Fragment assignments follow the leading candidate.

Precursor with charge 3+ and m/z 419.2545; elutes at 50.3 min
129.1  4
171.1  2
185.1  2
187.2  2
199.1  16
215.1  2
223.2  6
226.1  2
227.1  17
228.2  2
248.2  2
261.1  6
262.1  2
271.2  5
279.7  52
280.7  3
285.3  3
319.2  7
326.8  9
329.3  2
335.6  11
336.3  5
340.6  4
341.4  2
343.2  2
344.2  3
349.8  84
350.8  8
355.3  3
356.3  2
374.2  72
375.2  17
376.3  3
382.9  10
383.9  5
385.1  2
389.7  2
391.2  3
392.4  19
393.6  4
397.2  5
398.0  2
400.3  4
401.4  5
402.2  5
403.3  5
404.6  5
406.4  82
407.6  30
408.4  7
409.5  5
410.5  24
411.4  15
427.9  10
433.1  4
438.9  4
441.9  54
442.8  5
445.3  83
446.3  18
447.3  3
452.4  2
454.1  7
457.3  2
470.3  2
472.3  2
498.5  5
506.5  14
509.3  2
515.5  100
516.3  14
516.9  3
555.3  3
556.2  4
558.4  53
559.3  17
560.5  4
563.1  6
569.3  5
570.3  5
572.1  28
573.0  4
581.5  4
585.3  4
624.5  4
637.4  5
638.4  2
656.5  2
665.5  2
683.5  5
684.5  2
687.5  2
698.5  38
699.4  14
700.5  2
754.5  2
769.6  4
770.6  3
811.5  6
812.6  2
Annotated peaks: 129.1 (y(1)-18), 199.1 (a(2)), 227.1 (b(2)), 261.1 (y(2)), 279.7 (y(5)(2+)), 349.8 (b(6)(2+)), 355.3 (b(3)), 374.2 (y(3)), 375.2 (y(3) iso1), 406.4 (b(7)(2+)), 441.9 (b(8)(2+)), 445.3 (y(4)), 446.3 (y(4) iso1), 470.3 (b(4)), 515.5 (y(9)(2+)), 558.4 (y(5)), 559.3 (y(5) iso1), 569.3 (b(5)), 572.1 (y(10)(2+)), 687.5 (y(6)), 698.5 (b(6)), 699.4 (b(6) iso1), 811.5 (b(7)), 812.6 (b(7) iso1)
Plausible peptides:
* LLKDVELALNK (0.90)
Elemental formula: C57H102N14O17
Explained intensity: 67%
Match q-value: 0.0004
Order not fixed by the main ion series: N10-K11

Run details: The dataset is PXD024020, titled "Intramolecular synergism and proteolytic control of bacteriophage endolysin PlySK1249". Species in the dataset: Streptococcus agalactiae FSL S3-026 and Streptococcus dysgalactiae subsp. equisimilis SK1249. Proteolysis: trypsin. The fragment scans are low resolution (about ±0.5 m/z).